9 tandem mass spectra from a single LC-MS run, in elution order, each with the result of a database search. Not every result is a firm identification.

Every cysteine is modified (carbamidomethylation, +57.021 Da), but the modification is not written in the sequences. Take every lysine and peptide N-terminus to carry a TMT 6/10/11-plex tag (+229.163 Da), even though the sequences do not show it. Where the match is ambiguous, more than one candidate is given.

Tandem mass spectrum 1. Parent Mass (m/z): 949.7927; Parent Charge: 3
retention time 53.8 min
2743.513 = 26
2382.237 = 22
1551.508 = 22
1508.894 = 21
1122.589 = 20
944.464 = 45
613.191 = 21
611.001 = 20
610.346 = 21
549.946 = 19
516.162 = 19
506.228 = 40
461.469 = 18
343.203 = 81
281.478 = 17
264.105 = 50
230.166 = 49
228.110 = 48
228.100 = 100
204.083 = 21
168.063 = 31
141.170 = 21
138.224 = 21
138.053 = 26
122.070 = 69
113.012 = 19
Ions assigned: no assignments
Proposed peptide: not identified

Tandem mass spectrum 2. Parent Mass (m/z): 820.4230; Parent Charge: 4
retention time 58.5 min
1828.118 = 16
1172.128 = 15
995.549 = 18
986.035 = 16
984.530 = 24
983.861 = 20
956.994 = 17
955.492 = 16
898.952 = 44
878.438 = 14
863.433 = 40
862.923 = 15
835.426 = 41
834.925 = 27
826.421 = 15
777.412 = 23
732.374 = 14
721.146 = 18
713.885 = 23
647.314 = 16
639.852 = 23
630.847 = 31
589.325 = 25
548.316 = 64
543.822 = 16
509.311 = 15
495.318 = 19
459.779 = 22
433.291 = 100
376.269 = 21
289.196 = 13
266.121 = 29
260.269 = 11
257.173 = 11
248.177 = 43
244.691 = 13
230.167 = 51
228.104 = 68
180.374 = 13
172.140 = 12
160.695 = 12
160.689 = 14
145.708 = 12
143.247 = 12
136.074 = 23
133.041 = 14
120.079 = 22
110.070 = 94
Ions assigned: no assignments
Proposed peptide: not identified

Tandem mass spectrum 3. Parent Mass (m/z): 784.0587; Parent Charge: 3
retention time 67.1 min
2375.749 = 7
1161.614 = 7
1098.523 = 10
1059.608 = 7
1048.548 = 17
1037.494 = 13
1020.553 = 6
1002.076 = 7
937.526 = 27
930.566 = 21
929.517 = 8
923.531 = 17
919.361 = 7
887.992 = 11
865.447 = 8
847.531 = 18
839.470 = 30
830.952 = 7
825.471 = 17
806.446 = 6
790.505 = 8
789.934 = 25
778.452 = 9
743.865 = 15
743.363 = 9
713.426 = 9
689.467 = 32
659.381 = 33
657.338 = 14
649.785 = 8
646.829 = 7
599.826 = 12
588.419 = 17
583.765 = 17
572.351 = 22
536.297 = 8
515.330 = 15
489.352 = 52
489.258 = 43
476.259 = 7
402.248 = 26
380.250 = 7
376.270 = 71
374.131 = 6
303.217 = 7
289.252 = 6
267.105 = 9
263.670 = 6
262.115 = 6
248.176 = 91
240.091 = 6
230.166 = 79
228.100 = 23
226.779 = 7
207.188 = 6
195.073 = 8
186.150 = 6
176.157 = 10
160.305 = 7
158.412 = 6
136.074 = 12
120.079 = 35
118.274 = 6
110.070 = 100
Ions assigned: 376.270 -> y1 +K; 536.297 -> y2 +C; 865.447 -> y5 +VTE; 1037.494 -> y7 +GD; 599.826 -> b5^2+; 657.338 -> b6^2+ +D; 743.363 -> b8^2+ +GD; 120.079 -> imm F; 136.074 -> imm Y; 230.166 -> tag ion; 743.865 -> b8^2+ isotope
Proposed peptide: WYKFDDGDVTECK
Conf.: 0.75
Close rivals: other (0.25)

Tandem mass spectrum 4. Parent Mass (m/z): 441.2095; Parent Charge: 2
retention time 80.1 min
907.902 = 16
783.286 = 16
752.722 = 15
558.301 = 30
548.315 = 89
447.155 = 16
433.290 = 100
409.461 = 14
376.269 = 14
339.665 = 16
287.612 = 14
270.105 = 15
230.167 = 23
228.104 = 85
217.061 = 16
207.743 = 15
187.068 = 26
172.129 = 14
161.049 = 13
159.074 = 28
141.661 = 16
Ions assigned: no assignments
Proposed peptide: not identified

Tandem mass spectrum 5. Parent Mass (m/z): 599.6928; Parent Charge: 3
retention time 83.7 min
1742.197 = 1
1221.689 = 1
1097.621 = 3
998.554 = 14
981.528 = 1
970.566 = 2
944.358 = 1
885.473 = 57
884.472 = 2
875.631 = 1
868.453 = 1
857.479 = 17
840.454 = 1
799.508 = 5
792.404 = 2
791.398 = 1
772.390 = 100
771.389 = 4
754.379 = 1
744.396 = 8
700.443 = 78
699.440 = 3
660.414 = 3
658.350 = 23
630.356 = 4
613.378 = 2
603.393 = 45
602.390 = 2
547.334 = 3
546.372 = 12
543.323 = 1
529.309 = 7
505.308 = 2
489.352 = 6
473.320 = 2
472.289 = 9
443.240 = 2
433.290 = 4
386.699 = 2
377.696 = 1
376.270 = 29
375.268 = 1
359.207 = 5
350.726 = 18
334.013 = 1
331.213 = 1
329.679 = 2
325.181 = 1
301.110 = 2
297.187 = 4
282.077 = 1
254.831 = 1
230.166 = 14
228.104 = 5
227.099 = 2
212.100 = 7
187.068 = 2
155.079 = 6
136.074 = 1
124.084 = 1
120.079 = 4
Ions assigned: no assignments
Proposed peptide: not identified

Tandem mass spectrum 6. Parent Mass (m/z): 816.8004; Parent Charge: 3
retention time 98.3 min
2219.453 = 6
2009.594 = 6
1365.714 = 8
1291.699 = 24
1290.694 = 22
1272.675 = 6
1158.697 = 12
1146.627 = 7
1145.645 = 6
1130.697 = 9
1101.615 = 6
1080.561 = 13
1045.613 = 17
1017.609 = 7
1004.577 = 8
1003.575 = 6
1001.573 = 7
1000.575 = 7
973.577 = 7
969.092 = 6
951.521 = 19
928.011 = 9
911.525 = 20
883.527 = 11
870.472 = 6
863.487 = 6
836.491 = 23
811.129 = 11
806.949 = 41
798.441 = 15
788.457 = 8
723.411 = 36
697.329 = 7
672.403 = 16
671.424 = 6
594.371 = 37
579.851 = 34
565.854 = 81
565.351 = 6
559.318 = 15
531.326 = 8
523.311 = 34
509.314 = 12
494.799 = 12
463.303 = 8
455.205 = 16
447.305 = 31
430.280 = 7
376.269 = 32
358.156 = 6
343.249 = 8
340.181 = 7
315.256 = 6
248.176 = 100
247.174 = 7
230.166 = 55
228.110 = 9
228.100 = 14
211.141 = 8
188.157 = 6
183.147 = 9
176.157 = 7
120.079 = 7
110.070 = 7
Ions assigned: no assignments
Proposed peptide: unidentified

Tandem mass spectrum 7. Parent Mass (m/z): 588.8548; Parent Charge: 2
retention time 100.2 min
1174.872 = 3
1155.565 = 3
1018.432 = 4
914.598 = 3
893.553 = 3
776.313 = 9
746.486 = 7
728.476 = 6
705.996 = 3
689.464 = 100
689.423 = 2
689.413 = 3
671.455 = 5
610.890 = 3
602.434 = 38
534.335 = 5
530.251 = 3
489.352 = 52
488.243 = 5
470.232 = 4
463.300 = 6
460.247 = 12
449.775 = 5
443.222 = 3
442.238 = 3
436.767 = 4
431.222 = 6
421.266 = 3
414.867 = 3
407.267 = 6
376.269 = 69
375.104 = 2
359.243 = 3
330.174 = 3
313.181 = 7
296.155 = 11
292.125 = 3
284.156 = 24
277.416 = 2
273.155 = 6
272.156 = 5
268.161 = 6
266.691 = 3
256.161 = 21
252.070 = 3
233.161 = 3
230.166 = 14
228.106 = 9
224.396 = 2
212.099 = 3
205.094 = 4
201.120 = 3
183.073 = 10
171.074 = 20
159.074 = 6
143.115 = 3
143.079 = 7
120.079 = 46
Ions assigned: no assignments
Proposed peptide: none found

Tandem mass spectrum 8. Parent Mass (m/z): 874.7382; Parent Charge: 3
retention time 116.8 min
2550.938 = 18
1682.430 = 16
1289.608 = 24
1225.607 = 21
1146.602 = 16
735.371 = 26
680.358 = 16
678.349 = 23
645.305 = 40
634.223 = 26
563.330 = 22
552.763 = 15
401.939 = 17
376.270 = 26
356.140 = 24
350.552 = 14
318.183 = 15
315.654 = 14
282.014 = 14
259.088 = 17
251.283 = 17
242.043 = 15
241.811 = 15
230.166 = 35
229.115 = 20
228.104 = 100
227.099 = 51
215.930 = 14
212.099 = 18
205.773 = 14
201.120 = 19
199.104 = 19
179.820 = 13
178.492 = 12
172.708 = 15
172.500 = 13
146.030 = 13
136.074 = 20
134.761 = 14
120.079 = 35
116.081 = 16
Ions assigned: no assignments
Proposed peptide: no peptide assigned

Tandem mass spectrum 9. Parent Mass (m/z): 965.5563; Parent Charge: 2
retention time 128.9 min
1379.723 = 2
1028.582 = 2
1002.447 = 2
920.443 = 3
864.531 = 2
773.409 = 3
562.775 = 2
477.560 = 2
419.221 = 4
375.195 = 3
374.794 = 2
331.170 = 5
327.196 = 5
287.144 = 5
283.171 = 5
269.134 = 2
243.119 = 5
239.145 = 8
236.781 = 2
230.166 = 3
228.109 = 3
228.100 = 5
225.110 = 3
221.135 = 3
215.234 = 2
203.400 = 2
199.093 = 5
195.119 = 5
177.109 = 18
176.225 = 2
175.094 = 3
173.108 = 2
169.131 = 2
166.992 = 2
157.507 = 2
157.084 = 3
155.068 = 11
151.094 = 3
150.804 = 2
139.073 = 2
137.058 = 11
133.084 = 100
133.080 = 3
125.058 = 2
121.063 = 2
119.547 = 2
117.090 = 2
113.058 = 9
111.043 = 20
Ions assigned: no assignments
Proposed peptide: no reliable match

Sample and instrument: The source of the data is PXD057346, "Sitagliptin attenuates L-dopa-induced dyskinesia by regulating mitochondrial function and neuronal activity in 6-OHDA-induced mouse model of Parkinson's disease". The specimen is from Mus musculus. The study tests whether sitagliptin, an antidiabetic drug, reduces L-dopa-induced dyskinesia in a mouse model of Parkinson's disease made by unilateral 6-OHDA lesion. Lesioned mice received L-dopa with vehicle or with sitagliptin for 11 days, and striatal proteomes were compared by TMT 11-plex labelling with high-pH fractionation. Recorded for this sample: run type: fraction series; material: striatum; mixed conditions: vehicle + L-dopa and sitagliptin + L-dopa; fraction: fraction 03. The proteins underwent trypsin digestion. Peptides were fragmented with HCD and the spectra were recorded on Orbitrap Exploris 240.